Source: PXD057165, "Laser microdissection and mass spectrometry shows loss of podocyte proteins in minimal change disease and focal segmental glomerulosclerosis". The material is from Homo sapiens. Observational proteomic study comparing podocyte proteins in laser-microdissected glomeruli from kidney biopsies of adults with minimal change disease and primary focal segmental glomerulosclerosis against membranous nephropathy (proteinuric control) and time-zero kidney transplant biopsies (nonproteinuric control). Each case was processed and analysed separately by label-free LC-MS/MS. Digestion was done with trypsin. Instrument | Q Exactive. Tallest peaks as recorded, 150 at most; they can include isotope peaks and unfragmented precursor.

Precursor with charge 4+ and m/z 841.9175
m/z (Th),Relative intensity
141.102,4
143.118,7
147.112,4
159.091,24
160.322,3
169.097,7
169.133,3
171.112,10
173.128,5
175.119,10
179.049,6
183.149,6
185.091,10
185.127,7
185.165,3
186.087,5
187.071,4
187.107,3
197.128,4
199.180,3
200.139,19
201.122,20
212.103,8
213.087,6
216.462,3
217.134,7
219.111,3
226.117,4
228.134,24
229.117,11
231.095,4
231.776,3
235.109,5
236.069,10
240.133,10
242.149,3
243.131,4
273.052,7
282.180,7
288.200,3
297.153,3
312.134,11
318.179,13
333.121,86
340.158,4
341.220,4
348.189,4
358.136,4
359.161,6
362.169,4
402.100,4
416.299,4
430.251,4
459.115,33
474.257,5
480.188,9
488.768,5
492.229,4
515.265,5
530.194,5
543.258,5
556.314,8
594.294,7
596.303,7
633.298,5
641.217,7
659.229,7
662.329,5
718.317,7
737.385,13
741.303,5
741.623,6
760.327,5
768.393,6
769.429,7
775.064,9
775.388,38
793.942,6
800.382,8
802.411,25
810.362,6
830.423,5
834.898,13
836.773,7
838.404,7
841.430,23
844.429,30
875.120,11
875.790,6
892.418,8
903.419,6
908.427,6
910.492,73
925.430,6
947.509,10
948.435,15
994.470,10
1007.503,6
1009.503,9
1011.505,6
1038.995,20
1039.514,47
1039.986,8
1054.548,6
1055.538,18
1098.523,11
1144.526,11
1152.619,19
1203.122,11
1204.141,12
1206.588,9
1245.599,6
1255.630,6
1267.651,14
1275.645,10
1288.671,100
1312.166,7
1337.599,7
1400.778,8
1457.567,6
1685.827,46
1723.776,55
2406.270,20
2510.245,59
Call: C(pyrocam)EEGVTVTTPSLSGAGSYLALPALTNTHHELR
Estimated probability: 0.40
Competing matches: something else (0.60)
Neutral mass: 3363.641 Da
Marked peaks: 1288.671 = y11 | 775.388 = y6-NH3 | 459.115 = b4 | 802.411 = y23+++ | 1203.122 = y23++ | 175.119 = y1 | 659.229 = b6 | 641.217 = b6-H2O | 273.052 = b2 | 596.303 = y10++ | 1007.503 = y8 | 1054.548 = y20++ | 402.100 = b3 | 288.200 = y2